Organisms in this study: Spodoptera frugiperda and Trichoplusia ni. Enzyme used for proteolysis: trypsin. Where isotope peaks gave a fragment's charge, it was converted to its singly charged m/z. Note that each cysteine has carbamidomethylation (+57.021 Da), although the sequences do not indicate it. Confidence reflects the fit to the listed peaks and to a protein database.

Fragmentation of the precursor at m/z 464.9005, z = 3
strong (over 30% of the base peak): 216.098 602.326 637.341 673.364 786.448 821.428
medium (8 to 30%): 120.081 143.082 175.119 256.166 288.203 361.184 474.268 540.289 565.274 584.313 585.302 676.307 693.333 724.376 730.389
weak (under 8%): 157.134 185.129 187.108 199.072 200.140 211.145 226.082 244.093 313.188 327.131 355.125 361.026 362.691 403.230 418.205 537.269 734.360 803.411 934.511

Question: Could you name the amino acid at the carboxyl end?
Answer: That is arginine (R).

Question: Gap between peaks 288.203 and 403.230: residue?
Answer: Taking the difference yields 115.027, in agreement with aspartate (D), residue mass 115.027.

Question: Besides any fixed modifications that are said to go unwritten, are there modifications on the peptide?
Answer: No modification to report.

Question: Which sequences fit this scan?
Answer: NETNLPSPHDLR (prob. 0.99)

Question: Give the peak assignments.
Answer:
175.119 → y1
288.203 → y2
403.230 → y3
540.289 → y4
637.341 → y5
724.376 → y6
362.691 → y6^2+
821.428 → y7
934.511 → y8
244.093 → b2
803.411 → y7-18
226.082 → b2-18
327.131 → b3-18
216.098 → a2
211.145 → int(LP)